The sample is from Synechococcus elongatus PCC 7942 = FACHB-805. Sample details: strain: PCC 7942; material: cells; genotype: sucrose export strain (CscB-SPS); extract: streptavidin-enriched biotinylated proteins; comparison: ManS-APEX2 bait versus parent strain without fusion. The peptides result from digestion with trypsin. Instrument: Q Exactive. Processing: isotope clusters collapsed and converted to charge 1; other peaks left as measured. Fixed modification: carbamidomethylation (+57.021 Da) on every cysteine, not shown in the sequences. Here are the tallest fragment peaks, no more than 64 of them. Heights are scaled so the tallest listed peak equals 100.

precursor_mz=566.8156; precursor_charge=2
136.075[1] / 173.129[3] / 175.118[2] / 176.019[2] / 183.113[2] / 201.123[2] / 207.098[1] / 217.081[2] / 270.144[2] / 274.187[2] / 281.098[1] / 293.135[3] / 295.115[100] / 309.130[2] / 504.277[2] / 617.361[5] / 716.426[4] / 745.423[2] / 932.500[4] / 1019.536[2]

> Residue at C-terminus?
Residue: arginine (R).

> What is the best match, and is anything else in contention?
LSSEVITQ[+0.9840]VR
Match confidence: 98%
Close rivals: n/a

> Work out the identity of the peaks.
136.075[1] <?> / 173.129[3] <a2> / 175.118[2] <y1> / 176.019[2] <?> / 183.113[2] <b2-H2O> / 201.123[2] <b2> / 207.098[1] <?> / 217.081[2] <?> / 270.144[2] <b3-H2O> / 274.187[2] <y2> / 281.098[1] <?> / 293.135[3] <?> / 295.115[100] <?> / 309.130[2] <?> / 504.277[2] <y4> / 617.361[5] <y5> / 716.426[4] <y6> / 745.423[2] <?> / 932.500[4] <y8> / 1019.536[2] <y9>

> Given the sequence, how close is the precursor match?
Computed m/z 566.8141, giving +2.7 ppm error.

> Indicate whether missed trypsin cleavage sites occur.
No site was missed.

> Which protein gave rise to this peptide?
Carboxysome assembly protein CcmM (ccmM, Q03513), residues 225 to 234; number of other genes with the same peptide: 1.

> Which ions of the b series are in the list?
b2.